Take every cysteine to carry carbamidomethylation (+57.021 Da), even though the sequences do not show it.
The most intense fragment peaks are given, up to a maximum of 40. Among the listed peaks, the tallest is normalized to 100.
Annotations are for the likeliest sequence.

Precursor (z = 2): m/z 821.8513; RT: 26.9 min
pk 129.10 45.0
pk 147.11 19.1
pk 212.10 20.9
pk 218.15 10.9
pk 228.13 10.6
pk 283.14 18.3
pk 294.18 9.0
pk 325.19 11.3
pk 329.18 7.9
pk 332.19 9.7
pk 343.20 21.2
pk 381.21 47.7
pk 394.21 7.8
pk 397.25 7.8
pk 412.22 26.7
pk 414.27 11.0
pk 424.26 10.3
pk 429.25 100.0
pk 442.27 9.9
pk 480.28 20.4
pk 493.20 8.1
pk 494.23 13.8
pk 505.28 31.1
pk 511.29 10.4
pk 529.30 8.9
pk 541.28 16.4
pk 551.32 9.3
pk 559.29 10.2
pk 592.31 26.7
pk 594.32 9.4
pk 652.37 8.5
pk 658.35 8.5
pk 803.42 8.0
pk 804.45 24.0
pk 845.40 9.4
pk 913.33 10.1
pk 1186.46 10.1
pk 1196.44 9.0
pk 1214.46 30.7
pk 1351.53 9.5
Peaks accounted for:
- 147.11: y1
- 218.15: y2
- 332.19: y3
- 429.25: y4
- 845.40: y8
- 1351.53: y11
- 913.33: b6
- 1214.46: b9
- 129.10: y1-H2O
- 412.22: y4-NH3
- 511.29: y5-NH3
- 1196.44: b9-H2O
- 1186.46: a9
- 283.14: int PNA
Best candidate: KYCCWDDSVPNAK (0.99)
Chemical formula: C70H103N19O23S2; Order not shown by the fragments: K1-Y2, C3-W5, D7-V9

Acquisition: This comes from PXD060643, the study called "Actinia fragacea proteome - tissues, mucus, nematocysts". Derived from Actinia fragacea. Conditions of this sample: extract: SDT buffer protein extract, trypsin digest. Cleavage enzyme: trypsin. Recorded with HCD fragmentation (instrument: Q Exactive HF).